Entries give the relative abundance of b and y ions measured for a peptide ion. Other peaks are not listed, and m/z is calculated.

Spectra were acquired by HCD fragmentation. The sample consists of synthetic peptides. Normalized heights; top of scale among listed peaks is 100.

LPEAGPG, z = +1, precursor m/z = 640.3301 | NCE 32
BEGIN PEAKS
173.092, 66.0 (y_2+)
211.144, 49.0 (b_2+)
230.114, 32.0 (y_3+)
301.151, 25.0 (y_4+)
340.187, 76.0 (b_3+)
411.224, 62.0 (b_4+)
430.193, 6.0 (y_5+)
468.245, 70.0 (b_5+)
527.246, 100.0 (y_6+)
565.298, 5.0 (b_6+)
END PEAKS

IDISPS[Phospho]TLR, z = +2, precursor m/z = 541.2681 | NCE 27
BEGIN PEAKS
175.119, 9.0 (y_1+)
229.118, 100.0 (b_2+)
288.203, 4.0 (y_2+)
327.155, 52.0 (y_5++)
342.202, 29.0 (b_3+)
370.671, 13.0 (y_6++)
389.251, 5.0 (y_3+)
427.213, 18.0 (y_7++)
429.234, 27.0 (b_4+)
484.726, 2.0 (y_8++)
556.249, 13.0 (y_4+)
653.302, 64.0 (y_5+)
740.334, 95.0 (y_6+)
853.418, 74.0 (y_7+)
968.445, 71.0 (y_8+)
END PEAKS

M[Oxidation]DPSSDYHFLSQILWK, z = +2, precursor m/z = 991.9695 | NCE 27
BEGIN PEAKS
147.113, 2.0 (y_1+)
263.070, 6.0 (b_2+)
333.192, 21.0 (y_2+)
446.276, 9.0 (y_3+)
559.360, 3.0 (y_4+)
649.213, 2.0 (b_6+)
712.793, 7.0 (b_12++)
769.335, 7.0 (b_13++)
774.451, 7.0 (y_6+)
812.277, 1.0 (b_7+)
825.877, 5.0 (b_14++)
860.938, 100.0 (y_14++)
887.535, 6.0 (y_7+)
918.452, 2.0 (y_15++)
918.917, 4.0 (b_15++)
949.336, 4.0 (b_8+)
1034.603, 8.0 (y_8+)
1096.404, 4.0 (b_9+)
1171.662, 7.0 (y_9+)
1209.488, 5.0 (b_10+)
1334.726, 7.0 (y_10+)
1424.579, 3.0 (b_12+)
1536.785, 2.0 (y_12+)
1537.663, 6.0 (b_13+)
1650.747, 8.0 (b_14+)
1720.869, 2.0 (y_14+)
END PEAKS

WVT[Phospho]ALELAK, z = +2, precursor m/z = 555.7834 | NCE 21
BEGIN PEAKS
147.113, 15.0 (y_1+)
286.155, 68.0 (b_2+)
331.234, 18.0 (y_3+)
460.277, 23.0 (y_4+)
467.169, 15.0 (b_3+)
573.361, 31.0 (y_5+)
644.398, 31.0 (y_6+)
825.412, 100.0 (y_7+)
924.480, 34.0 (y_8+)
END PEAKS

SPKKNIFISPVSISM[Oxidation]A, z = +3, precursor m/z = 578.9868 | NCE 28
BEGIN PEAKS
157.097, 7.0 (b_3++)
185.092, 9.0 (b_2+)
237.090, 64.0 (y_2+)
313.187, 4.0 (b_3+)
324.122, 61.0 (y_3+)
334.708, 2.0 (b_6++)
408.242, 23.0 (b_7++)
437.206, 4.0 (y_4+)
441.282, 2.0 (b_4+)
464.784, 31.0 (b_8++)
508.300, 31.0 (b_9++)
524.238, 5.0 (y_5+)
555.325, 2.0 (b_5+)
556.827, 13.0 (b_10++)
606.361, 79.0 (b_11++)
649.877, 100.0 (b_12++)
668.409, 9.0 (b_6+)
706.419, 39.0 (b_13++)
720.360, 7.0 (y_7+)
749.935, 31.0 (b_14++)
807.392, 4.0 (y_8+)
815.477, 8.0 (b_7+)
823.453, 5.0 (b_15++)
824.461, 3.0 (y_15++)
928.561, 13.0 (b_8+)
1015.594, 14.0 (b_9+)
1298.747, 2.0 (b_12+)
END PEAKS

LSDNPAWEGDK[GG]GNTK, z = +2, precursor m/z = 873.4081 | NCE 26
BEGIN PEAKS
147.113, 5.0 (y_1+)
201.123, 9.0 (b_2+)
248.160, 8.0 (y_2+)
316.150, 9.0 (b_3+)
362.203, 7.0 (y_3+)
419.225, 22.0 (y_4+)
430.193, 38.0 (b_4+)
527.246, 7.0 (b_5+)
574.770, 3.0 (y_9++)
598.283, 24.0 (b_6+)
610.289, 3.0 (y_10++)
658.815, 83.0 (y_11++)
661.363, 32.0 (y_5+)
715.837, 27.0 (y_12++)
773.350, 20.0 (y_13++)
776.390, 10.0 (y_6+)
784.362, 25.0 (b_7+)
800.355, 5.0 (b_14++)
816.866, 26.0 (y_14++)
833.411, 86.0 (y_7+)
913.405, 19.0 (b_8+)
962.454, 100.0 (y_8+)
1085.453, 9.0 (b_10+)
1148.533, 85.0 (y_9+)
1219.570, 25.0 (y_10+)
1316.623, 93.0 (y_11+)
1327.591, 5.0 (b_11+)
1430.666, 3.0 (y_12+)
1498.656, 3.0 (b_13+)
END PEAKS

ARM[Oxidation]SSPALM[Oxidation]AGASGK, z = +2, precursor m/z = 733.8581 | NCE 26
BEGIN PEAKS
147.113, 31.0 (y_1+)
204.134, 67.0 (y_2+)
228.146, 12.0 (b_2+)
291.166, 100.0 (y_3+)
419.225, 48.0 (y_5+)
489.231, 18.0 (b_9++)
490.262, 50.0 (y_6+)
524.749, 10.0 (b_10++)
549.245, 38.0 (b_5+)
553.260, 42.0 (b_11++)
588.779, 13.0 (b_12++)
632.295, 15.0 (b_13++)
637.297, 44.0 (y_7+)
717.335, 16.0 (b_7+)
750.381, 15.0 (y_8+)
830.419, 44.0 (b_8+)
918.471, 63.0 (y_10+)
977.454, 57.0 (b_9+)
1048.491, 31.0 (b_10+)
1105.513, 14.0 (b_11+)
1176.550, 61.0 (b_12+)
1239.571, 14.0 (y_13+)
1263.582, 31.0 (b_13+)
1320.604, 18.0 (b_14+)
END PEAKS